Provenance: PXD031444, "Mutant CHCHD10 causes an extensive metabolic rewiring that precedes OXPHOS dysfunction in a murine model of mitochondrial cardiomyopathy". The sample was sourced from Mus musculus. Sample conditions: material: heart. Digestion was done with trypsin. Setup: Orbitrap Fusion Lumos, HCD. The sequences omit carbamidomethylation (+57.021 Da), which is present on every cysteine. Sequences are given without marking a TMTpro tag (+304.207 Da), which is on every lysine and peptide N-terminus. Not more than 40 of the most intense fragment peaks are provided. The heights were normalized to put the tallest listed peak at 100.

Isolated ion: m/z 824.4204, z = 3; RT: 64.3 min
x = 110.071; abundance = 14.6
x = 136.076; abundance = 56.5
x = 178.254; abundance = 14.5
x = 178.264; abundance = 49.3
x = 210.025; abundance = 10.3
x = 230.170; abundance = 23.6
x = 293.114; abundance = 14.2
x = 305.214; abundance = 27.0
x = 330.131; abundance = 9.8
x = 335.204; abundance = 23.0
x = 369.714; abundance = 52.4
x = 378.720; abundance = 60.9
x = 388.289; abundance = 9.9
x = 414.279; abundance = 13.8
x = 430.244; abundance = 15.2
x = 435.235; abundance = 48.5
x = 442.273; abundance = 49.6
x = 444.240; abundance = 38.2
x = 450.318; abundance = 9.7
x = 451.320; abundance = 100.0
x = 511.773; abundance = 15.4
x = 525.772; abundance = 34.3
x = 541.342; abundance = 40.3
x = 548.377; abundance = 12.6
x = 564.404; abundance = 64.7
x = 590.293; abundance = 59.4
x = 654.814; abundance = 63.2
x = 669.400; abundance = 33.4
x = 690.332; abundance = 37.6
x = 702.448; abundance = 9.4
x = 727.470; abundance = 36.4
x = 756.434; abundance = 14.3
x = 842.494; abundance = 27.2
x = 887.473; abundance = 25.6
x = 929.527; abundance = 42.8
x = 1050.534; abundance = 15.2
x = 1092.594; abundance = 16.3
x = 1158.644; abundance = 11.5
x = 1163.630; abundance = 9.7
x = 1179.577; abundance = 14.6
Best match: HVQSMYEEAYSDYLK
Chance of being right: 99%
Close rivals: none in contention
Chemical formula: C99[13C]14H169N21[15N]4O34S; Mass error: +2.4 ppm; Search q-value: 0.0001; Species: Mus musculus
Fragment annotation: 451.320 y1, 564.404 y2, 654.814 b8^2, 378.720 b4^2, 590.293 b7^2, 136.076 imm Y, 369.714 b4-18^2, 442.273 b1, 435.235 b5-18^2, 929.527 y5, 541.342 b2, 444.240 b5^2, 690.332 b9^2, 727.470 y3, 525.772 b6^2, 669.400 b3, 842.494 y4, 305.214 whole tag, 887.473 b5, 335.204 b3^2, 1092.594 y6, 1050.534 b6, 1179.577 b7, 110.071 imm H, 756.434 b4, 293.114 YE internal, 414.279 a1, 330.131 EEA internal, 1163.630 y7